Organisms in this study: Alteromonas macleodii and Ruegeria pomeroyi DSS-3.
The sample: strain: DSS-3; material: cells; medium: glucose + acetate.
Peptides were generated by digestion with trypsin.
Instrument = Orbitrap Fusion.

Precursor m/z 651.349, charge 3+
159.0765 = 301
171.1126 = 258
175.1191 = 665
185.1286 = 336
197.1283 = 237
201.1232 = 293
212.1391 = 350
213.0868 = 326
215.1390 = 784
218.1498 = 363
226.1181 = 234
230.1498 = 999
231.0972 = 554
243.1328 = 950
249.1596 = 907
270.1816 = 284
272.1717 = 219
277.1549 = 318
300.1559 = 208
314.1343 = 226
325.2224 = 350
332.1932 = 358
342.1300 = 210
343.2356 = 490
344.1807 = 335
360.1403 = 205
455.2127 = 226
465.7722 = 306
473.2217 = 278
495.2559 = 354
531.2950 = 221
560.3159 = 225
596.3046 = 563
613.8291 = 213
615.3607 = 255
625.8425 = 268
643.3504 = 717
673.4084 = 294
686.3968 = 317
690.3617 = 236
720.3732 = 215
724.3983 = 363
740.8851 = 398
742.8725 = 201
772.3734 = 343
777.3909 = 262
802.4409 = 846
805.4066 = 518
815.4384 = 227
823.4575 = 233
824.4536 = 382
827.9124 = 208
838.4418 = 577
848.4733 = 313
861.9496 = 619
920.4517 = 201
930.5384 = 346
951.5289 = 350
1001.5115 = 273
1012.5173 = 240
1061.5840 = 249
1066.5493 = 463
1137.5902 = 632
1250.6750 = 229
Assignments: y2-NH3 at 201.1232, b2-H2O at 212.1391, y2 at 218.1498, b2 at 230.1498, int LAD at 300.1559, b3-H2O at 325.2224, y3 at 332.1932, int ETE-H2O at 342.1300, b3 at 343.2356, int LET at 344.1807, int ETE at 360.1403, int LETE at 473.2217, y4 at 495.2559, y5 at 596.3046, y11(2+) at 625.8425, y12(2+) at 690.3617, y6 at 724.3983, y13(2+) at 740.8851, y14(2+) at 805.4066, y7 at 838.4418, y15(2+) at 861.9496, y8 at 951.5289, b9 at 1001.5115, y9 at 1066.5493, y10 at 1137.5902, y11 at 1250.6750
Proposed peptide: TKLETELADLNKTYNAK
Confidence in the match: 0.99
Modified residues: none | Elemental formula: C85H142N22O30 | Theoretical neutral mass: 1951.0262 Da | Bond coverage: 14 of 16 | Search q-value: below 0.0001 | From protein: Uncharacterized protein (SPO3325, Q5LN87) | Observed mass: 1951.025 Da | Order taken from the database: T1-K2, A16-K17